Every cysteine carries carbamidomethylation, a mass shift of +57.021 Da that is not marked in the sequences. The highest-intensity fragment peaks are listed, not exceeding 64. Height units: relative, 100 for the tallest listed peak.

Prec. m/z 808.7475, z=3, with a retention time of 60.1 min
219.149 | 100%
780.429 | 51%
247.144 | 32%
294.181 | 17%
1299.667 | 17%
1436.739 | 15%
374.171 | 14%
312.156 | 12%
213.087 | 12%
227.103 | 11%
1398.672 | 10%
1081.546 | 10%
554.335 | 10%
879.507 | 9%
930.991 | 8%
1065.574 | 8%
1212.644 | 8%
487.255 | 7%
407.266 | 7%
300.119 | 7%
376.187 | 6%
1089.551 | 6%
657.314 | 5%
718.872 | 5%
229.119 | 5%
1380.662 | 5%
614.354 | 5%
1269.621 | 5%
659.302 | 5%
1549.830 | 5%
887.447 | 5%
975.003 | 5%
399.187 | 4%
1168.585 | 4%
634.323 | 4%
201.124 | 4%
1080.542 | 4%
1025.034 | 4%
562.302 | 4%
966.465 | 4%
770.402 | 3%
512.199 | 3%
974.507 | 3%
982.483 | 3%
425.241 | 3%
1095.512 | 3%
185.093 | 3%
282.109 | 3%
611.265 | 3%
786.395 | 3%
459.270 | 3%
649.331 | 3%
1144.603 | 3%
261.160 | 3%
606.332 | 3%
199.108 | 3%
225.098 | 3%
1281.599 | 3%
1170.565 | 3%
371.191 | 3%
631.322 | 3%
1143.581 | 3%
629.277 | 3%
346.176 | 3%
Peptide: FVETSPDVIHSFWVPEFLFK
Reliability: 99%
Mods: none; Bond coverage: 13 of 19; Protein match: Cytochrome c oxidase subunit 2 (cyoA, Q0RFI0); Position in protein: 170-189; Order taken from the database: F1-V2, P6-V8, H10-S11, P15-E16, F19-K20
Fragment ions: a2 at 219.15, y6 at 780.43, b2 at 247.14, y2 at 294.18, y11 at 1436.74, internal PEF at 374.17, internal PDV at 312.16, internal PD at 213.09, internal PE at 227.10, y4 at 554.34, y7 at 879.51, y15^2 at 930.99, y8 at 1065.57, y9 at 1212.64, internal PEFL at 487.26, y3 at 407.27, internal SPD at 300.12, b3 at 376.19, y18^2 at 1089.55, y11^2 at 718.87, internal VE at 229.12, y12 at 1549.83, y16^2 13C at 975.00, internal SPDV at 399.19, internal PEFLF at 634.32, internal VE-28 at 201.12, y18-18^2 at 1080.54, y17^2 at 1025.03, internal PDVIH at 562.30, y16^2 at 974.51, internal PDVI at 425.24, internal SP at 185.09, internal SPD-18 at 282.11, internal PDVIHS at 649.33, internal FL at 261.16, internal PE-28 at 199.11, internal HS at 225.10

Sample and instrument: Sample source (organism): Frankia alni ACN14a. Experimental condition: strain: ACN14a. Proteolysis: trypsin. The spectra were recorded on Q Exactive.